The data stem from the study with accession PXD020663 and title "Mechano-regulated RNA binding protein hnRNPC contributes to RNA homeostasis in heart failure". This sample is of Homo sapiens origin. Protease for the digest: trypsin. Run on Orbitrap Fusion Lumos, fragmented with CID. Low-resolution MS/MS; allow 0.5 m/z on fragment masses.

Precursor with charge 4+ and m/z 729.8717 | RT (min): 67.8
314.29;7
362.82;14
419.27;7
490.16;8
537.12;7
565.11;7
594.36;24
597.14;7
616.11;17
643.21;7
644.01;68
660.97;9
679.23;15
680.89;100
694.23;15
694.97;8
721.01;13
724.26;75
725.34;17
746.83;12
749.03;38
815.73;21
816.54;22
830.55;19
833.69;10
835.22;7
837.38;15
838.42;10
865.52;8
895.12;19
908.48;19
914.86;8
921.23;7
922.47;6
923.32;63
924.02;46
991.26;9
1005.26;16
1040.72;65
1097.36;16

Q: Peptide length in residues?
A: 24 residues long.

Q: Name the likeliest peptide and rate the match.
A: [+304.2071]-DSGDGVTHNVPIYEGYALPHAIMR (prob. 99%)

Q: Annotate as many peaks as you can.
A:
y5^2: 314.29
y6^2: 362.82
y4: 490.16
b8^2: 537.12
b9^2: 594.36
b10^2: 644.01
b4: 679.23
y18^3: 694.97
y6: 724.26
y6+i: 725.34
y20^3: 746.83
b12^2: 749.03
y14^2: 815.73
b13^2: 830.55
b6: 835.22
y7: 837.38
y7+i: 838.42
y15^2: 865.52
b14^2: 895.12
y8: 908.48
b15^2: 923.32
y17^2: 991.26
b16^2: 1005.26
b17^2: 1040.72
b18^2: 1097.36

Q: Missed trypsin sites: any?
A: None were missed.

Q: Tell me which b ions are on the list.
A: b4, b6, b8, b9, b10, b12, b13, b14, b15, b16, b17 and b18.

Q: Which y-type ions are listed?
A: y4, y5, y6, y7, y8, y14, y15, y17, y18 and y20.

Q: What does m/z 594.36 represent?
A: m/z 594.36 is due to b9^2, that is, the first 9 residues (DSGDGVTHN), charge 2+.